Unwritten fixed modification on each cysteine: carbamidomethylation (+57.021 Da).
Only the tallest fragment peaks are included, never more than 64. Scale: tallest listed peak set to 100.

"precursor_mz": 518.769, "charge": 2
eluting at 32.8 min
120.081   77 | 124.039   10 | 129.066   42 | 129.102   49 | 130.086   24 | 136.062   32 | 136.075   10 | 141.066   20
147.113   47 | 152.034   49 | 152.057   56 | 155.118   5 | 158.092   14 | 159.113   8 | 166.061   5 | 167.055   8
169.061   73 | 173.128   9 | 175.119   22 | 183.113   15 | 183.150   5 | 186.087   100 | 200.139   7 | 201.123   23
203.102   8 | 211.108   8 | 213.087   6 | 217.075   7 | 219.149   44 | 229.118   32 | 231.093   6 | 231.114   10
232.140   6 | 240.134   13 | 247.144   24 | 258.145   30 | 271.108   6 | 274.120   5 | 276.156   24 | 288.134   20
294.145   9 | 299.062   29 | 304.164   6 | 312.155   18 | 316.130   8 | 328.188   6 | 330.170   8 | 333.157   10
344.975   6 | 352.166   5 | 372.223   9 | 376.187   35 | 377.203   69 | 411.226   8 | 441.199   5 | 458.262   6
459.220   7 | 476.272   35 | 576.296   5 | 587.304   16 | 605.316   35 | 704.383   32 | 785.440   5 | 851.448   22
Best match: GQFVEVTEK
Posterior probability: 99%
Modified residues: none
Molecular formula: C46H73N11O16
Intensity explained: 64%
Bond coverage: 7 of 8
Species: Proteus mirabilis
Matched peaks: imm F (120.081) | y1-18 (129.102) | y1-17 (130.086) | y1 (147.113) | a2 (158.092) | b2-17 (169.061) | int(VT-28) (173.128) | int(VT-18) (183.113) | b2 (186.087) | int(VT) (201.123) | int(VE-18) (211.108) | int(FV-28) (219.149) | int(VE) (229.118) | int(FV) (247.144) | y2-18 (258.145) | y2 (276.156) | b3-17 (316.130) | int(VEV) (328.188) | b3 (333.157) | int(FVE) (376.187) | y3 (377.203) | y4-18 (458.262) | y4 (476.272) | y5-18 (587.304) | y5 (605.316) | y6 (704.383) | y7 (851.448)

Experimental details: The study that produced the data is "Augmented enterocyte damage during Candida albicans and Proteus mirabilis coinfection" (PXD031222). Species listed for the study: Candida albicans and Proteus mirabilis HI4320. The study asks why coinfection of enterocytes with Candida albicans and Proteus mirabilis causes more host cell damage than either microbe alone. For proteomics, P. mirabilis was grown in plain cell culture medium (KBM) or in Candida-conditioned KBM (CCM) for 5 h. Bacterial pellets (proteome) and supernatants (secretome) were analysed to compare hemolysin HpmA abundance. Pellets were bead-beaten in SDS lysis buffer; supernatants were concentrated on C4 SPE. Proteins were reduced, alkylated, acetone-precipitated and digested with trypsin/LysC. Nano-LC on a 50 cm C18 column, positive ESI, Q Exactive HF data-dependent Top15 HCD, label-free. Experimental condition: strain: HI4320; medium: KBM cell culture medium; treatment: none (unconditioned medium); time: 5 h. Cleaved with trypsin. Recorded on Q Exactive HF.